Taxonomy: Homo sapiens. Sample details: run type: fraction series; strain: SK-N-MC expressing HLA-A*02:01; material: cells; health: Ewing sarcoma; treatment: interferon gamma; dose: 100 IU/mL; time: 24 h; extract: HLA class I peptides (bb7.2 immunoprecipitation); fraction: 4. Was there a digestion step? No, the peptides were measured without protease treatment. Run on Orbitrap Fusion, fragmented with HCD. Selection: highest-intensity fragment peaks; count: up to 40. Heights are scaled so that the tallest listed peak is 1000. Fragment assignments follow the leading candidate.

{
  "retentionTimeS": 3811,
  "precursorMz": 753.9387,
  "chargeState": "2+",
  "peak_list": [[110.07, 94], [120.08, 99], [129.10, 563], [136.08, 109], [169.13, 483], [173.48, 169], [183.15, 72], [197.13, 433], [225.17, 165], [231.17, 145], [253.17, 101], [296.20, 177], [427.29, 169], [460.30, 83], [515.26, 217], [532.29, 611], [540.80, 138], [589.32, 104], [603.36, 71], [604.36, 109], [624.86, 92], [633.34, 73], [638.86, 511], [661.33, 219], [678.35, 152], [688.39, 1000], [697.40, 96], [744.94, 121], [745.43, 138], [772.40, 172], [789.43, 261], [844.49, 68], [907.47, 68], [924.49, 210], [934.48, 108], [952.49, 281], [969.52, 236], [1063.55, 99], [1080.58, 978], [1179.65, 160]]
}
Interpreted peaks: 231.17 = y2 | 427.29 = y4 | 532.29 = b4 | 661.33 = b5 | 789.43 = b6 | 952.49 = b7 | 1080.58 = b8 | 540.80 = b8^2 | 589.32 = b9^2 | 638.86 = b10^2 | 688.39 = b11^2 | 253.17 = b2-NH3 | 515.26 = b4-NH3 | 772.40 = b6-NH3 | 934.48 = b7-H2O | 1063.55 = b8-NH3 | 633.34 = a5 | 924.49 = a7 | 744.94 = p-H2O^2 | 169.13 = internal PV-CO | 197.13 = internal PV | 296.20 = internal PVV | 120.08 = imm F | 136.08 = imm Y | 745.43 = p-H2O^2 13C
Call: RLFDEKYKPVVL
Conf.: 0.99
Runners-up: none
Calculated monoisotopic mass: 1505.8606 Da
Precursor mass error: +1.5 ppm
Bond coverage: 8 of 11
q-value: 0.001
Taxon: Homo sapiens
Precursor neutral mass: 1505.863 Da
Stretches of unproven order: R1-D4